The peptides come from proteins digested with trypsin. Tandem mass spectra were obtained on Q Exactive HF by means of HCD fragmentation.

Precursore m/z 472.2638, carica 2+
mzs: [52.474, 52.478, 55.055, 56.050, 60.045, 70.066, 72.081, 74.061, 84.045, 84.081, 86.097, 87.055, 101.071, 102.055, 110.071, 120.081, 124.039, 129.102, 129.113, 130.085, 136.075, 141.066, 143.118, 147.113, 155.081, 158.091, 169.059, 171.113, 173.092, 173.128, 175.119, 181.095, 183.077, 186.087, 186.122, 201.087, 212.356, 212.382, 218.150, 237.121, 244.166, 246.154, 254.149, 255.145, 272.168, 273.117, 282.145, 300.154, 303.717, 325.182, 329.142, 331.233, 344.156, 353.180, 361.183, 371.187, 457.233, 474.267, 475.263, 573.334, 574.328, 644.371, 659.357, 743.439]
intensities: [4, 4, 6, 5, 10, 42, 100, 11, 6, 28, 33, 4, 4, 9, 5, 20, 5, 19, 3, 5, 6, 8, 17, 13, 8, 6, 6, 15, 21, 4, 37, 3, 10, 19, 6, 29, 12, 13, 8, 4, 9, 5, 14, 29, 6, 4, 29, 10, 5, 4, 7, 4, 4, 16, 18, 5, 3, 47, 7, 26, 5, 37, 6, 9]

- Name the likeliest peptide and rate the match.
  EAVAVLADR - 0.99

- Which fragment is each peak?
  72.081 = imm V; 84.045 = imm E-H2O; 86.097 = imm L/I; 102.055 = a1; 129.113 = imm R; 143.118 = internal AV-CO; 158.091 = y1-NH3; 171.113 = internal AV; 173.092 = a2; 175.119 = y1; 183.077 = b2-H2O; 201.087 = b2; 273.117 = y2-NH3; 282.145 = b3-H2O; 300.154 = b3; 344.156 = y3-NH3; 353.180 = b4-H2O; 361.183 = y3; 474.267 = y4; 573.334 = y5; 644.371 = y6; 743.439 = y7

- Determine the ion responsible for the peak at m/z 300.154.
  The signal at m/z 300.154 is annotated b3: the first 3 residues (EAV), charge 1+.

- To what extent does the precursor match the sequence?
  The computed m/z is 472.2640; the error is therefore -0.4 ppm.